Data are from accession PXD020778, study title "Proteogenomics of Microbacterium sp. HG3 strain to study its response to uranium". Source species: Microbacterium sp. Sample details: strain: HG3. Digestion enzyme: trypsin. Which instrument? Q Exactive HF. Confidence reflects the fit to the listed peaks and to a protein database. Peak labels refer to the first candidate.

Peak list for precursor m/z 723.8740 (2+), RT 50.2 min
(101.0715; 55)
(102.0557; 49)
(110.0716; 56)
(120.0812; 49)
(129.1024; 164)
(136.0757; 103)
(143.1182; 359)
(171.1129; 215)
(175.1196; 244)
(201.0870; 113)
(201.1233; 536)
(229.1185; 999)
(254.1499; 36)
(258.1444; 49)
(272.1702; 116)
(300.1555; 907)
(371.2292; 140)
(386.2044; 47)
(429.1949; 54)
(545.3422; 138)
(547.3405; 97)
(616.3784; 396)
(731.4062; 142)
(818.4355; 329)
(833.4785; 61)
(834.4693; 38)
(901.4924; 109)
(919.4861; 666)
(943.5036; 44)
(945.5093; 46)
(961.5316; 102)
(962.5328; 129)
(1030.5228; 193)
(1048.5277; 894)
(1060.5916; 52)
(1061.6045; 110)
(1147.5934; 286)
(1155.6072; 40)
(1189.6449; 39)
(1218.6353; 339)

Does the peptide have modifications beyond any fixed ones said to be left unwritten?
No, none.

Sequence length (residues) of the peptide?
14 residues.

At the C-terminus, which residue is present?
Arginine (R).

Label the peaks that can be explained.
175.1196 = y1; 545.3422 = y5; 616.3784 = y6; 731.4062 = y7; 818.4355 = y8; 919.4861 = y9; 1048.5277 = y10; 1147.5934 = y11; 1218.6353 = y12; 229.1185 = b2; 300.1555 = b3; 1030.5228 = y10-18; 201.1233 = a2; 143.1182 = int. AV-28; 171.1129 = int. AV; 201.0870 = int. EA; 258.1444 = int. GSL; 371.2292 = int. GSLL; 102.0557 = imm. E

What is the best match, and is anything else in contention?
VEAVETSDAGSLLR
Confidence in the match: secure, 99%

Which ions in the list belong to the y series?
y1, y5, y6, y7, y8, y9, y10, y11 and y12.